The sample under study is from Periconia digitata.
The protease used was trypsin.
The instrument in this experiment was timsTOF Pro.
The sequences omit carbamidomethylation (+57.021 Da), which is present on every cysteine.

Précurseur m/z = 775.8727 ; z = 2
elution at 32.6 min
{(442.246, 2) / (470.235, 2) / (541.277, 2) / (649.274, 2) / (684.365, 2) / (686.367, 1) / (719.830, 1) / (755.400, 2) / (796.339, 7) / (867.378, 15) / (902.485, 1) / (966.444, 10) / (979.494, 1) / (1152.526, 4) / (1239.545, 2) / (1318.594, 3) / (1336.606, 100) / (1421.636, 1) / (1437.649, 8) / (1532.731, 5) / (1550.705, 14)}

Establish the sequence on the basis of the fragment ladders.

The 2+ precursor ion, m/z 775.8727, has neutral mass 1549.731 Da.

Stepping through the y ions from the C-terminus, beginning from water plus a proton (19.018):
y(n) 649.274: +630.256 = a gap of unknown composition
y(n) 796.339: +147.065 = F
y(n) 867.378: +71.039 = A
y(n) 966.444: +99.066 = V
y(n) 1152.526: +186.082 = W
y(n) 1239.545: +87.019 = S
y(n) 1336.606: +97.061 = P
y(n) 1437.649: +101.043 = T
What remains between the final y ion and the whole peptide (MH+)? 113.09 = L/I

The b series goes from the N-terminus, and its starting value is a proton (1.007):
b(n) 684.365: +683.358 = a gap of unknown composition
b(n) 755.400: +71.035 = A

Result: LTPSWVAF[630.256 Da], incomplete where a mass is shown. Read L as L or I.

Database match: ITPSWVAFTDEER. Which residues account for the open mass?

630.256 = TDEER (calculated 630.261)
Total: 1549.741 Da calculated, 1549.731 Da from the precursor.

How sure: firm
Peak annotations: 470.235 internal-PSWV; 649.274 y5; 684.365 b6; 755.400 b7; 796.339 y6; 867.378 y7; 966.444 y8; 1152.526 y9; 1239.545 y10; 1318.594 y11-H2O; 1336.606 y11; 1437.649 y12